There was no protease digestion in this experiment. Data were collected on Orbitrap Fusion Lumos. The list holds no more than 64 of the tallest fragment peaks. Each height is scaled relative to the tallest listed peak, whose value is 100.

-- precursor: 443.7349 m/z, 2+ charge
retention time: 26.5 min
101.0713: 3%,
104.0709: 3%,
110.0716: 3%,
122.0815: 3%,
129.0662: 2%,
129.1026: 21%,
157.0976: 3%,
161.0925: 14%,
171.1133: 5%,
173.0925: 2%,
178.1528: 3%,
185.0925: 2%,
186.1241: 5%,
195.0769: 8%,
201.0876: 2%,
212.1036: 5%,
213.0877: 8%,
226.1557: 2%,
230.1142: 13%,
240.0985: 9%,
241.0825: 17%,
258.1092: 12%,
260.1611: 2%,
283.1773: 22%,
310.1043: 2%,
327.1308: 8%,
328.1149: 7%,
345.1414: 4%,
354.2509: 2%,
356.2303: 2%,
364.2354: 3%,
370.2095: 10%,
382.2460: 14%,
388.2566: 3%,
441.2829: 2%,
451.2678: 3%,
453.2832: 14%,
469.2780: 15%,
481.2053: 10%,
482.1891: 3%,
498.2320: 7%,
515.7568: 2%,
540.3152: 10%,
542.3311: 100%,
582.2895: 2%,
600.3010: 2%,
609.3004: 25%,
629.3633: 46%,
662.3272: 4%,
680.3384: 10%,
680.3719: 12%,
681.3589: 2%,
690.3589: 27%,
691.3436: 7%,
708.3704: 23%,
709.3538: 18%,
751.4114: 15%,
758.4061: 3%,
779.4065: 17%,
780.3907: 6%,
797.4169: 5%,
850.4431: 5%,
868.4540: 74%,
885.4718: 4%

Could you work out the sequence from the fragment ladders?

Precursor: m/z 443.7349; charge: 2+; neutral mass: 885.455 Da.

The y series goes from the C-terminus, and its starting value is water plus a proton (19.018):
y2 161.0925: +142.0747 = a mass that would fit A + A
y3 260.1611: +99.0686 = V
y4 388.2566: +128.0955 = K
y6 542.3311: +154.0745 = a mass that would fit G + P
y7 629.3633: +87.0322 = S
y8 758.4061: +129.0428 = E
Remaining mass between the last y ion and MH+: 128.06 = Q

b series, N-terminal end first, starting from the mass of a proton (1.007):
b2 258.1092: +257.1019 = a mass that would fit A + W, or E + Q
b3 345.1414: +87.0322 = S
b 797.4169: +452.2755 = residues not identified by this step
MH+ less water exceeds the last b ion by 71.04, corresponding to A

The complement of y 161.0925 lies 71.04 from b 797.4169: A

What the steps support is QES<154.0745>KVAA; they leave the rest open.

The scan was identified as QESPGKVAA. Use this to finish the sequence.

- PG: calculated 154.074, observed 154.0745
Whole peptide: calculated 885.456 Da, measured 885.455.

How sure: 99%
Explained peaks: 161.0925 -> y2; 260.1611 -> y3; 388.2566 -> y4; 542.3311 -> y6; 629.3633 -> y7; 758.4061 -> y8; 258.1092 -> b2; 345.1414 -> b3; 797.4169 -> b8; 240.0985 -> b2-H2O; 241.0825 -> b2-NH3; 327.1308 -> b3-H2O; 328.1149 -> b3-NH3; 481.2053 -> b5-H2O; 482.1891 -> b5-NH3; 609.3004 -> b6-H2O; 708.3704 -> b7-H2O; 709.3538 -> b7-NH3; 779.4065 -> b8-H2O; 780.3907 -> b8-NH3; 101.0713 -> a1; 230.1142 -> a2; 157.0976 -> int SP-CO; 171.1133 -> int VA; 185.0925 -> int SP; 186.1241 -> int GK; 283.1773 -> int PGK; 356.2303 -> int GKVA; 370.2095 -> int SPGK; 382.2460 -> int PGKV; 453.2832 -> int PGKVA